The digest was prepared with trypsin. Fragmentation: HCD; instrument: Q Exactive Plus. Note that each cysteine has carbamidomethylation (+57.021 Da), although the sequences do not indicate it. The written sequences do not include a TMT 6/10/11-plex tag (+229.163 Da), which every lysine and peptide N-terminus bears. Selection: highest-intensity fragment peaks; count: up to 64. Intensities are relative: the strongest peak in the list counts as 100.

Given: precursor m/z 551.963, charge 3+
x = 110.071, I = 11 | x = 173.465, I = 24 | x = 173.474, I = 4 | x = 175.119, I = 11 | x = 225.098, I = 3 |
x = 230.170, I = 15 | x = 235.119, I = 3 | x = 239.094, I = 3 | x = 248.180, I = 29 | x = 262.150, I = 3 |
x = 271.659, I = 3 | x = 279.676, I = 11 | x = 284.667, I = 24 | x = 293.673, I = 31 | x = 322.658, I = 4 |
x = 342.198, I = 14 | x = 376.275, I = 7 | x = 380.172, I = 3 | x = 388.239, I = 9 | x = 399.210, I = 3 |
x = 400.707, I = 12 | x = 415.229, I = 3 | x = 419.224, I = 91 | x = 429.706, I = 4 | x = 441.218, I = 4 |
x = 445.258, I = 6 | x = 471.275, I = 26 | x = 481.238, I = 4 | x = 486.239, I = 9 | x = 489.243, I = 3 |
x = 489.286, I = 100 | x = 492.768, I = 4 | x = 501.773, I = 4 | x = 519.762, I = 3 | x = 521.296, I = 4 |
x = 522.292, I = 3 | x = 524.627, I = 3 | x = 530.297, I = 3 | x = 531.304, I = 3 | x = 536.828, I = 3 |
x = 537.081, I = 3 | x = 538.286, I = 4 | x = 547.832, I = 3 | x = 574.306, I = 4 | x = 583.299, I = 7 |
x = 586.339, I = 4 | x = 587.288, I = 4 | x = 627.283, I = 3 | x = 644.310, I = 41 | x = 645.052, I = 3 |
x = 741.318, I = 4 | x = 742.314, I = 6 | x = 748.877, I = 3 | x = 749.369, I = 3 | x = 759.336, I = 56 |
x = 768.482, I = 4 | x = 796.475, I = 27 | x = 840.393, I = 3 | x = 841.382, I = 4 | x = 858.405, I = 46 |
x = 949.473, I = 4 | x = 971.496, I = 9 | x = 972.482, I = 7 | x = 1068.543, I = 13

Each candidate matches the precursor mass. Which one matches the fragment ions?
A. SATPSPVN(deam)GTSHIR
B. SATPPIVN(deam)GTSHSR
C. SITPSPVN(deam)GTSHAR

B, namely SATPPIVN(deam)GTSHSR.

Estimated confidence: very high, 99%
Assignments: Imm-H at 110.071; y1 at 175.119; SH internal at 225.098; intact tag at 230.170; y2 at 262.150; y6^2 at 322.658; y7^2 at 380.172; b2 at 388.239; y3 at 399.210; y8^2 at 429.706; b3-18 at 471.275; y4 at 486.239; b3 at 489.286; PPIVN(deam) internal at 522.292; y11^2 at 583.299; b4 at 586.339; y5 at 587.288; y6-17 at 627.283; y6 at 644.310; y7-17 at 742.314; y7 at 759.336; a6 at 768.482; b6 at 796.475; y8-18 at 840.393; y8-17 at 841.382; y8 at 858.405; y9 at 971.496; y10 at 1068.543